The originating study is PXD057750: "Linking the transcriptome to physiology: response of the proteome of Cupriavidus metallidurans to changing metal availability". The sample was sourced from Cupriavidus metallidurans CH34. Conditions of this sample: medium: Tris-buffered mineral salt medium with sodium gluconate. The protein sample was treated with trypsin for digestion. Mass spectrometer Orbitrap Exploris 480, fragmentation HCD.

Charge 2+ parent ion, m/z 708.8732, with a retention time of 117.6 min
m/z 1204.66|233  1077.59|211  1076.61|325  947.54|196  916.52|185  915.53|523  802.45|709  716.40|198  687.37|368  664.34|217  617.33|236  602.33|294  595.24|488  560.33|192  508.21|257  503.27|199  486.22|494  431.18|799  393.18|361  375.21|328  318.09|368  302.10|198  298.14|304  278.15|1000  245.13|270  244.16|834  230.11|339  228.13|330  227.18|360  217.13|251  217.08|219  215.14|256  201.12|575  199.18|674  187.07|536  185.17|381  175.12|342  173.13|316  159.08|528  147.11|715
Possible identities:
  GEDSLLSIVQMPK (99%)
Monoisotopic mass: 1415.7330 Da; Mass error: -0.8 ppm; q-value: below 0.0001; Observed mass: 1415.732 Da; Order taken from the database: G1-E2, S4-L5, S7-I8
Interpreted peaks: 147.11 is y1 | 244.16 is y2 | 375.21 is y3 | 503.27 is y4 | 602.33 is y5 | 802.45 is y7 | 915.53 is y8 | 187.07 is b2 | 302.10 is b3 | 159.08 is a2